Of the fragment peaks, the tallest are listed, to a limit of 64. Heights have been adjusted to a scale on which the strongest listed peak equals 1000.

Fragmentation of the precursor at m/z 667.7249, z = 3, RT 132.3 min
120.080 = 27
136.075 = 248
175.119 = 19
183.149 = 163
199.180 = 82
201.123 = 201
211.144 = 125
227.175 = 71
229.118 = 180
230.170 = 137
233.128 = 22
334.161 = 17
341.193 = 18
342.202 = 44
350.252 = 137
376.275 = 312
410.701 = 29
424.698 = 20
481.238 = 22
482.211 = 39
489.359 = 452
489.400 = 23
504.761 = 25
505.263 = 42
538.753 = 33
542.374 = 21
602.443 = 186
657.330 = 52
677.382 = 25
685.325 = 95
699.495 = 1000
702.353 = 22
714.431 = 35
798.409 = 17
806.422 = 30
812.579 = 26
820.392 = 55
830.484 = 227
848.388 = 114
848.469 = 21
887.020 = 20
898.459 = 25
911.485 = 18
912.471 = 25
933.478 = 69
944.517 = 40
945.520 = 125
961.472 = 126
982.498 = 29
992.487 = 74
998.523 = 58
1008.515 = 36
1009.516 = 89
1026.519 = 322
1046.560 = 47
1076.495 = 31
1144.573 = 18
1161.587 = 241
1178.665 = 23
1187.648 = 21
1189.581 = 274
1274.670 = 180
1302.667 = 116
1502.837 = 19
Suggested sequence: DLLPSRDTQYLPLLK(tmt)
Match confidence: 99%
Formula: C89[13C]4H154N21[15N]O26
Calculated mass: 2000.1509 Da
Error: +1.0 ppm
Share of listed intensity explained: 78%
Cleavages seen: 9 of 14
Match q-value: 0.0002
Order taken from the database: D1-L2, P4-T8
Labelled peaks: y1 = 376.275; y2 = 489.359; y3 = 602.443; y4 = 699.495; y4++ = 350.252; y5 = 812.579; y12++ = 830.484; y13++ = 887.020; b2 = 229.118; b3 = 342.202; b8 = 898.459; b9 = 1026.519; b10 = 1189.581; b11 = 1302.667; b9-H2O = 1008.515; b9-H2O++ = 504.761; a2 = 201.123; a9 = 998.523; a10 = 1161.587; a11 = 1274.670; int. LP-CO = 183.149; int. LL-CO = 199.180; int. LP = 211.144; int. LL = 227.175; int. PSR = 341.193; int. PSRDTQ = 685.325; imm(Y) = 136.075; cleaved tag = 230.170

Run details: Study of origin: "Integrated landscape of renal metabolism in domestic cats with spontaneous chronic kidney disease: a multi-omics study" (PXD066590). The sample was prepared from Felis catus. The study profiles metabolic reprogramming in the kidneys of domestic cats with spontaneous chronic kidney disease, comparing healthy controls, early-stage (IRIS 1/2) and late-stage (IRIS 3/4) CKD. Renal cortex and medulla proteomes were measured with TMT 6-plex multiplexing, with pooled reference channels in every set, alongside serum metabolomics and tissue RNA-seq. Protease used: trypsin. Acquisition instrument: Orbitrap Fusion Lumos.